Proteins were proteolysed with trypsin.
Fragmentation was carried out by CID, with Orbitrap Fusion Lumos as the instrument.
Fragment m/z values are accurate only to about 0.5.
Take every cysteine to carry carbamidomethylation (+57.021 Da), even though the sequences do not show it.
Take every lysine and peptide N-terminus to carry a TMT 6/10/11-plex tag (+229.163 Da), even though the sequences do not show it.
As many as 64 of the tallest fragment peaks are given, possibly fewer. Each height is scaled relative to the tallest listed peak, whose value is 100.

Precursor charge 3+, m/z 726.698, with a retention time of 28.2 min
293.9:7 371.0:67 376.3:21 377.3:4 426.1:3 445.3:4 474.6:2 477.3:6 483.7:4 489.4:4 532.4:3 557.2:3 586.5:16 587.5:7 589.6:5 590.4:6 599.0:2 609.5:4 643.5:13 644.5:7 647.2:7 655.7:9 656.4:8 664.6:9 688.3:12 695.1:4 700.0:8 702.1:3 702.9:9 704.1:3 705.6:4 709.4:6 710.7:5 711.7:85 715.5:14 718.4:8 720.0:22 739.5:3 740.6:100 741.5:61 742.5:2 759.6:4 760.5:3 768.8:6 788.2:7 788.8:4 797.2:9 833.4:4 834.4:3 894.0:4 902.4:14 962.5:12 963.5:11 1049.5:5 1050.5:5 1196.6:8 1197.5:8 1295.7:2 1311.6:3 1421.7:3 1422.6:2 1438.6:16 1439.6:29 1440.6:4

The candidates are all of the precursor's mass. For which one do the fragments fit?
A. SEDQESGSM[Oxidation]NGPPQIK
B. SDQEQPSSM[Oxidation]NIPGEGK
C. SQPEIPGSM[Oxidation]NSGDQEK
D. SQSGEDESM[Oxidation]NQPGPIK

Answer D: SQSGEDESM[Oxidation]NQPGPIK.

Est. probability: 0.99
Marked peaks: 293.9: y(3)^2+, 371.0: y(5)^2+, 376.3: y(1), 377.3: y(1) isotope, 445.3: b(2), 489.4: y(2), 532.4: b(3), 586.5: y(3), 587.5: y(3) isotope, 599.0: b(9)^2+, 643.5: y(4), 644.5: y(4) isotope, 655.7: b(10)^2+, 664.6: y(10)-18^2+, 718.4: b(5), 720.0: b(11)^2+, 740.6: y(5), 741.5: y(5) isotope, 797.2: b(13)^2+, 833.4: b(6), 902.4: b(15)^2+, 962.5: b(7), 1049.5: b(8), 1196.6: b(9), 1438.6: b(11)